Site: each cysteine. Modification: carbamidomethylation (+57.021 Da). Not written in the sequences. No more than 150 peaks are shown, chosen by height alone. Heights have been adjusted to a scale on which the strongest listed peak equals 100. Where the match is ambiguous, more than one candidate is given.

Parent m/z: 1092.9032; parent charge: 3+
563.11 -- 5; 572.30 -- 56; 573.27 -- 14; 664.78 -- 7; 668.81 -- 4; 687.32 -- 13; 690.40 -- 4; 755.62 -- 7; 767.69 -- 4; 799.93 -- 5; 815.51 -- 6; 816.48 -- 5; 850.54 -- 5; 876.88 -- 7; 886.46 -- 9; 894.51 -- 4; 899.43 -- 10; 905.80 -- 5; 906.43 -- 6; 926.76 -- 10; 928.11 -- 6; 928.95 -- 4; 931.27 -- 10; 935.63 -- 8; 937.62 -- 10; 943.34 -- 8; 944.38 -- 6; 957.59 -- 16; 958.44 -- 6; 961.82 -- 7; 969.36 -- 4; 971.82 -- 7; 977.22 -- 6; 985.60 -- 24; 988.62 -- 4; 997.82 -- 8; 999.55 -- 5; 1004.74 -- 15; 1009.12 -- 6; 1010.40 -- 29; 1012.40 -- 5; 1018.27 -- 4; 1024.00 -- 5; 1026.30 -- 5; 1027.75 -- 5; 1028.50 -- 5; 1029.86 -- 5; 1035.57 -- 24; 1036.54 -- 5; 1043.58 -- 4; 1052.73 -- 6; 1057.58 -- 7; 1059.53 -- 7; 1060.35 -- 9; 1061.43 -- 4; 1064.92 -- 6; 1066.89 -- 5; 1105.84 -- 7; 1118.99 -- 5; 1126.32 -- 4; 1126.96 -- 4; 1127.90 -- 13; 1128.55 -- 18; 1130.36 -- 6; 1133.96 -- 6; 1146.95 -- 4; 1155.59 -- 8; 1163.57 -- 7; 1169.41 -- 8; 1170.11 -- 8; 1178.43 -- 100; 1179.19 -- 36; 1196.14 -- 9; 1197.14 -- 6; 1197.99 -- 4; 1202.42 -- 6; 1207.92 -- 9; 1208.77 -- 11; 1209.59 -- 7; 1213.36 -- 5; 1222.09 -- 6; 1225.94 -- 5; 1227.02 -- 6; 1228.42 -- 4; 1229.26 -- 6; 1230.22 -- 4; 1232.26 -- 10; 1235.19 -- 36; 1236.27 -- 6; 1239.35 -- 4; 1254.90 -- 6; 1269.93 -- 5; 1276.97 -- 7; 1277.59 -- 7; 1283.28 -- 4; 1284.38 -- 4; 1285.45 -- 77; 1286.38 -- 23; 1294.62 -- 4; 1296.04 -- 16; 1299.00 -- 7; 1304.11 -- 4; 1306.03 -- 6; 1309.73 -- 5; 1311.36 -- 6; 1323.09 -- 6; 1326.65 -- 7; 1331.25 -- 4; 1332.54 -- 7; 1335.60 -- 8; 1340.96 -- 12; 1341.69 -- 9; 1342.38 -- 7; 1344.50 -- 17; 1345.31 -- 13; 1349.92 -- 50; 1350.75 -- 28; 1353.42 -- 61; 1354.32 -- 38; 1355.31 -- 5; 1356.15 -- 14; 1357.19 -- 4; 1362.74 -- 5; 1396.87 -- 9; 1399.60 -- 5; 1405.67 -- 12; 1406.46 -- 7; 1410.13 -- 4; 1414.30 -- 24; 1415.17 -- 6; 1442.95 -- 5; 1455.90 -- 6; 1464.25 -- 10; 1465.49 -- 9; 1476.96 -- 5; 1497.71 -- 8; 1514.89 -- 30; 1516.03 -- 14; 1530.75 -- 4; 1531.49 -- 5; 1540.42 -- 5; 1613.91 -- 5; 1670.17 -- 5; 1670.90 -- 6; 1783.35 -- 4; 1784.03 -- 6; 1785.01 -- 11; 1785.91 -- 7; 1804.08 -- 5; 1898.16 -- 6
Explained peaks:
572.30 y6+
687.32 y7+ +D
815.51 y8+ +K
886.46 y9+ +A
957.59 y10+ +A
899.43 y16++
985.60 y18++ +TA
1127.90 y21++ +NAV
1178.43 y22++ +T
1285.45 y24++ +TI
1349.92 y25++ +E
1464.25 y27++ +TQ
1514.89 y28++ +T
1010.40 y28+++
1208.77 b11+
1196.14 b21++
1296.04 b23++ +AK
1353.42 b24++ +D
1344.50 b24-H2O++ or b24-NH3++
573.27 y6+ M+1
958.44 y10+ M+1
1209.59 b11+ M+1
Possible sequences:
#1 TFTTQETITNAVTAKEWFLHAAKDPSAVAK | near certain
Elemental formula: C148H230N38O46
Error: +1.6 ppm
Measured neutral mass: 3275.688 Da
Order not fixed by the main ion series: T1-F2, T4-Q5, T7-I8, N10-A11, T13-A14, K15-H20, P25-K30

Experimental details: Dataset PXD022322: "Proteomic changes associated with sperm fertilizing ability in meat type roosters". Source species: Gallus gallus. Conditions of this sample: material: spermatozoa. Enzymatic digestion was performed using trypsin. Spectra from LTQ Orbitrap Velos. Fragment tolerance: 0.5 m/z.